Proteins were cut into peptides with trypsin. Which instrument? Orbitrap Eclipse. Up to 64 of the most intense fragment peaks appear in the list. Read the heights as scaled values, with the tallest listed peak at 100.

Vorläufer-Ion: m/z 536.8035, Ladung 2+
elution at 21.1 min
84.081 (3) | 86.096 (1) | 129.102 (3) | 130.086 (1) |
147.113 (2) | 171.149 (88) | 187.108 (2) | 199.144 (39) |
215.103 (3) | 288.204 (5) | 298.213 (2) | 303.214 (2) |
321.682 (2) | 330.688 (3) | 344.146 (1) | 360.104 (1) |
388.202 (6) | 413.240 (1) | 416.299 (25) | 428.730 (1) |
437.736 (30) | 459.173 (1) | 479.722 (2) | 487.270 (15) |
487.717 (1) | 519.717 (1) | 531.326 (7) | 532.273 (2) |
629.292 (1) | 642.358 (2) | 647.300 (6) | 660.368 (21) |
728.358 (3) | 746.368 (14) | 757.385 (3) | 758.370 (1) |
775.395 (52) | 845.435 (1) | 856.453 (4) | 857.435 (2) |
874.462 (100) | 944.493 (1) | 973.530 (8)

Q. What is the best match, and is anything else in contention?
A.
1. VVVDEDLRK (99%)

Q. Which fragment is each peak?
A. 147.113 = y1 +K, 303.214 = y2 +R, 416.299 = y3 +L, 531.326 = y4 +D, 660.368 = y5 +E, 330.688 = y5^2, 775.395 = y6 +D, 388.202 = y6^2, 874.462 = y7 +V, 437.736 = y7^2, 973.530 = y8 +V, 487.270 = y8^2, 199.144 = b2 +VV, 298.213 = b3 +V, 413.240 = b4 +D, 129.102 = y1-18, 130.086 = y1-17, 642.358 = y5-18, 321.682 = y5-18^2, 757.385 = y6-18, 758.370 = y6-17, 856.453 = y7-18, 857.435 = y7-17, 428.730 = y7-18^2, 171.149 = a2, 187.108 = internal VD-28, 215.103 = internal VD, 344.146 = internal VDE, 360.104 = internal DED, 459.173 = internal VDED, 84.081 = K-17 immonium, 86.096 = L/I immonium

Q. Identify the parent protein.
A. SLH domain-containing protein (KIW84_012805, A0A9D5BIE7, Pisum sativum), residues 845 to 853.